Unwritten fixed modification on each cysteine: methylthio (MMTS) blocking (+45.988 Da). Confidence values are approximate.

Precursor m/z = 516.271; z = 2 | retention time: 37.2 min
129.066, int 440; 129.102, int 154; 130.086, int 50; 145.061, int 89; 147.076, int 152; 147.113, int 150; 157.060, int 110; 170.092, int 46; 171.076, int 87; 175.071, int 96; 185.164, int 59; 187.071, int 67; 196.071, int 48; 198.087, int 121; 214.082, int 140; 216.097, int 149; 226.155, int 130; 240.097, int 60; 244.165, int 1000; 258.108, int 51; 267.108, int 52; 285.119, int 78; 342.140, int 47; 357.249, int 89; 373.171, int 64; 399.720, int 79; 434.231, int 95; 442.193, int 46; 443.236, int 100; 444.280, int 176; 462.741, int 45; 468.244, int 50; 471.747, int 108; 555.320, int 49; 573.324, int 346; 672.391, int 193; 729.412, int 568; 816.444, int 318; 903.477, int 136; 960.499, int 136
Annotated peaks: 147.113 is y1+ +K, 244.165 is y2+ +P, 357.249 is y3+ +L, 444.280 is y4+ +S, 573.324 is y5+ +E, 672.391 is y6+ +V, 729.412 is y7+ +G, 816.444 is y8+ +S, 903.477 is y9+ +S, 960.499 is y10+ +G, 129.066 is b2+ +AG, 216.097 is b3+ +S, 129.102 is y1-H2O+, 130.086 is y1-NH3+, 226.155 is y2-H2O+, 399.720 is y8-H2O++, 443.236 is y9-H2O++, 471.747 is y10-H2O++, 198.087 is b3-H2O+, 285.119 is b4-H2O+, 342.140 is b5-H2O+, 145.061 is internal GS, 147.076 is internal SS-CO, 157.060 is internal SS-H2O, 175.071 is internal SS, 373.171 is internal SGVE
Call: AGSSGVESLPK, very high, 99%
Matched intensity: 85%; Stretches of unproven order: none

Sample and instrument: The sample originates from Marchantia polymorpha. Digested with trypsin. MS2 spectra: HCD, acquired on Orbitrap Exploris 480.